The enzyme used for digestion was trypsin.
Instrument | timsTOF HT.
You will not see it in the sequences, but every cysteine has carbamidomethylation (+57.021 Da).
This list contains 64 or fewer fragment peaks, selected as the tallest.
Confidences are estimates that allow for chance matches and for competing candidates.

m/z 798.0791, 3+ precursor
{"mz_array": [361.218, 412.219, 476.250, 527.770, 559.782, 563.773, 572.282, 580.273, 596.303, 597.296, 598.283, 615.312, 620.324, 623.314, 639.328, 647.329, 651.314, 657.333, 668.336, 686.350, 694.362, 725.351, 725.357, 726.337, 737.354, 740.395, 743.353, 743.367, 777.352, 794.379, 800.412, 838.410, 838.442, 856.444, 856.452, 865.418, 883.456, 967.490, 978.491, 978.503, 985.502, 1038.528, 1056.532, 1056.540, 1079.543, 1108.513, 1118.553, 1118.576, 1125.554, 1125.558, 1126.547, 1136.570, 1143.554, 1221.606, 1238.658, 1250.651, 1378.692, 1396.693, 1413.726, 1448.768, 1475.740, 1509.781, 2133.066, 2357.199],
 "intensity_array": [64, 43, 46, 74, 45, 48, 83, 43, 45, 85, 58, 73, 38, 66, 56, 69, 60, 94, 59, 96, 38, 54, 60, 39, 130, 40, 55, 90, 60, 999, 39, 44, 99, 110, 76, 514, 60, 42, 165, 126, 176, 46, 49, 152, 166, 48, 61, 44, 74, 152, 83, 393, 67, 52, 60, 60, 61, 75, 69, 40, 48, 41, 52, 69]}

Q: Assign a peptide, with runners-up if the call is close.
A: QLGGSATAGLEASLGTLAGNFDSVR
How sure: almost certain

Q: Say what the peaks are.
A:
794.379	y7
865.418	y8
1136.570	y11
985.502	b11
1079.543	y10
737.354	y6
978.503	y9
838.442	b10-H2O
686.350	b8
743.367	b9
597.296	b7-H2O
1126.547	b13-NH3
856.452	b10
1396.693	b16-H2O
1125.554	b13-H2O
615.312	b7
1143.554	b13
623.314	y5
361.218	y3
1118.553	y11-H2O
725.357	b9-H2O
1238.658	b14-H2O
777.352	y7-NH3
668.336	b8-H2O
598.283	b7-NH3
2133.066	y23-H2O
1056.532	b12
476.250	y4
1038.528	b12-H2O
559.782	y11-H2O(2+)
967.490	b11-H2O
1509.781	b17-H2O
726.337	b9-NH3

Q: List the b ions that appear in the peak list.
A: b7, b8, b9, b10, b11, b12 and b13.